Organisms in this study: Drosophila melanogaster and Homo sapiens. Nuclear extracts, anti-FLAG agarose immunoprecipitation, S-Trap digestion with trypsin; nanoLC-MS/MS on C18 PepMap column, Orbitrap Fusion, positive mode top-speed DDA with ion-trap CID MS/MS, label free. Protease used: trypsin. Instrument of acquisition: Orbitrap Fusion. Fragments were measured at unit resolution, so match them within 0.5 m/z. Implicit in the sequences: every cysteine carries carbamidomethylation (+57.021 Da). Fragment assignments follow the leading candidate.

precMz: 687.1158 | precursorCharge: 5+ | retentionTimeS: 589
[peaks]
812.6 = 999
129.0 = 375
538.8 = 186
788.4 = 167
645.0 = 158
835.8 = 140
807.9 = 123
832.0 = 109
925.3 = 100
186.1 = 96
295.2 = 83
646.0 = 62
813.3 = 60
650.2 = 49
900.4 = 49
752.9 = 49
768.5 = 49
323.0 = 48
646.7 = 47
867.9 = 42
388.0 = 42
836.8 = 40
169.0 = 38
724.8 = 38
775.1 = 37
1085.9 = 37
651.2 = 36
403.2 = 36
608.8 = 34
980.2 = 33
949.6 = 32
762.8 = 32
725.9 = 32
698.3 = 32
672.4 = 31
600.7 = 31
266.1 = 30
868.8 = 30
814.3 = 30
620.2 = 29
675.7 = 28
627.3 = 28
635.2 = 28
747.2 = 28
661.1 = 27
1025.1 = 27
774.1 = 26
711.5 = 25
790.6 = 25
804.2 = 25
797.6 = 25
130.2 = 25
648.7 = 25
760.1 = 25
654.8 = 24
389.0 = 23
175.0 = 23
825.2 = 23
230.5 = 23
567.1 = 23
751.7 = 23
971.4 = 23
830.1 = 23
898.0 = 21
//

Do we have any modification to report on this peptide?
No, there is none to report.

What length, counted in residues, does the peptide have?
Length: 32 residues.

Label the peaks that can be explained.
- 175.0: y1
- 186.1: b2
- 538.8: y8^2
- 645.0: y10^2
- 698.3: b8-18
- 788.4: y13^2
- 807.9: b17-18^2
- 812.6: b10-18
- 832.0: y14^2
- 835.8: y21^3
- 925.3: y25^3

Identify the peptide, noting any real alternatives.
{"GKPPAHAGGGPPSQQQHHSASEPDWDADERER": 0.99}

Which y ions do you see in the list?
y1, y8, y10, y13, y14, y21 and y25.

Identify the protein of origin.
Fl(2)d-associated complex component (Flacc, Q9VWN4, Drosophila melanogaster), residues 561 to 592.

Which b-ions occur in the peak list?
b2.

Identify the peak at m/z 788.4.
That's y13^2 at m/z 788.4, in other words the last 13 residues (ASEPDWDADERER), charge 2+.